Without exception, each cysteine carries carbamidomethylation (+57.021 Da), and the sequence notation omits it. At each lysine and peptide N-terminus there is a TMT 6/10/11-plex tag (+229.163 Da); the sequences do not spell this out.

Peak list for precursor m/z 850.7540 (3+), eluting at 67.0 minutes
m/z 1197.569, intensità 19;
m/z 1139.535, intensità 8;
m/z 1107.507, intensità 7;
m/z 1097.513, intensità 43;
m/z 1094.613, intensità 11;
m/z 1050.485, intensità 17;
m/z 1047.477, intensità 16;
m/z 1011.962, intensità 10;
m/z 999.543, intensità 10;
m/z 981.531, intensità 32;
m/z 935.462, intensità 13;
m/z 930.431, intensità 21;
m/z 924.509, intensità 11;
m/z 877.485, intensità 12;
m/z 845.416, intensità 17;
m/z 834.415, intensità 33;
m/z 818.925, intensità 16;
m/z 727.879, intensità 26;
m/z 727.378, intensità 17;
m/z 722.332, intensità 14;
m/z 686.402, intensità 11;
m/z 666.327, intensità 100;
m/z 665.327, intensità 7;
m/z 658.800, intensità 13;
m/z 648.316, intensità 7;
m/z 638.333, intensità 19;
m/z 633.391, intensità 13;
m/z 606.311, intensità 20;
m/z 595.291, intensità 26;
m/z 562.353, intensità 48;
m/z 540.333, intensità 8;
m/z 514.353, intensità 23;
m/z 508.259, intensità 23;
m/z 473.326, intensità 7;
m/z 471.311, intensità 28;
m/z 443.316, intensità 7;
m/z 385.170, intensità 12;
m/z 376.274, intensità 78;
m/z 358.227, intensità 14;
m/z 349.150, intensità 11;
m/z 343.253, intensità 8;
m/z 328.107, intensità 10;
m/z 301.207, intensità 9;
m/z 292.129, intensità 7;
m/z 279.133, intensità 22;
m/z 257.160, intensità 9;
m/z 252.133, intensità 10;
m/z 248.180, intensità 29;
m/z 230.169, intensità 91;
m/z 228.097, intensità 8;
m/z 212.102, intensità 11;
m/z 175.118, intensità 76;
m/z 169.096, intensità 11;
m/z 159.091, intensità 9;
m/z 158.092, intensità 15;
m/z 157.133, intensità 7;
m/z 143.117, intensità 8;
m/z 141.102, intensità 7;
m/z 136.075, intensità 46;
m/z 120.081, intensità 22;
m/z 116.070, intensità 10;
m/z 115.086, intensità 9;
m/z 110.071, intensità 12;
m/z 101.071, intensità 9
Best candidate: TM[+31.9898]NNFLDREQYGQYALAVR
Conf.: 40%
Observed mass: 2549.240 Da
Interpreted peaks:
101.071	imm(Q)
120.081	imm(F)
136.075	imm(Y)
158.092	y1-NH3
175.118	y1
230.169	tag ion
257.160	y2-NH3
722.332	b4
727.378	y12^2
727.879	y12^2 M+1
877.485	y8
1097.513	b7

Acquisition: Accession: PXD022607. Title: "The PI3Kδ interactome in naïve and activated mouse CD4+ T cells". The material is from Mus musculus. Conditions of this sample: material: CD4+ T cell blasts; extract: streptavidin affinity purification; mixed: p110δ-AviTag vs control pull-down, unstimulated vs TCR-stimulated. Proteolysis was carried out with trypsin. Fragmentation: HCD; instrument: Q Exactive Plus.